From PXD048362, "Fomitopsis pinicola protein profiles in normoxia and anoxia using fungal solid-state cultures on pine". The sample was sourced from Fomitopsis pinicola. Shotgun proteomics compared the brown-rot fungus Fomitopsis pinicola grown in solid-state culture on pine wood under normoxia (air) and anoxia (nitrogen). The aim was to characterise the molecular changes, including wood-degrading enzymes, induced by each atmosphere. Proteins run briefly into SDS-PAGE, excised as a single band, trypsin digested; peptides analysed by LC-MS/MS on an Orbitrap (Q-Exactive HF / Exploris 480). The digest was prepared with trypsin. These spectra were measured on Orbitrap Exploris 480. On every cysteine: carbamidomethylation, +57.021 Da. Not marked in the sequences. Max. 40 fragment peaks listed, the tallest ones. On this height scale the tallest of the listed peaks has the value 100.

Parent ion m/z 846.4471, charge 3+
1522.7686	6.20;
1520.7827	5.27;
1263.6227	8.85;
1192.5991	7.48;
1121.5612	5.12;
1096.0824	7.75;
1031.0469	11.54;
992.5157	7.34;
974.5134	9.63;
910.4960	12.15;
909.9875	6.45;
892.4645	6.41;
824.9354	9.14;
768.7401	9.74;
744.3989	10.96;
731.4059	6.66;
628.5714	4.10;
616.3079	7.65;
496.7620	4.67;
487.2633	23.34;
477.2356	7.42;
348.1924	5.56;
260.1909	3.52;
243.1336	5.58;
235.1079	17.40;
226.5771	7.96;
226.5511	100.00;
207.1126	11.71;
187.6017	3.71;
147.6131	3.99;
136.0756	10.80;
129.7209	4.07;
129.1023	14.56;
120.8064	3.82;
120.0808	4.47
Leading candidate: YALELEGLKGTVAAETFKEPSQR 0.99
Modifications: none
Backbone bonds with an ion: 14 of 22
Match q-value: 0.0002
Source protein: FAD-binding PCMH-type domain-containing protein (FOMPIDRAFT_90942, S8FYJ2)
Location: 85-107
Residues the ladder does not order: Y1-A2, G7-L8, G10-V12, T16-F17, P20-R23
Explained peaks: y4 at 487.26, b2 at 235.11, y17(2+) iso1 at 910.50, a2 at 207.11, y19(2+) at 1031.05, y6 at 744.40, imm(Y) at 136.08, y18(2+) at 974.51, y15(2+) at 824.94, y11 at 1263.62, y5 at 616.31, y10 at 1192.60, b4 at 477.24, y8 at 992.52, y17(2+) at 909.99, int LE at 243.13, b3 at 348.19, y14 at 1520.78, y9 at 1121.56, y8(2+) at 496.76, imm(F) at 120.08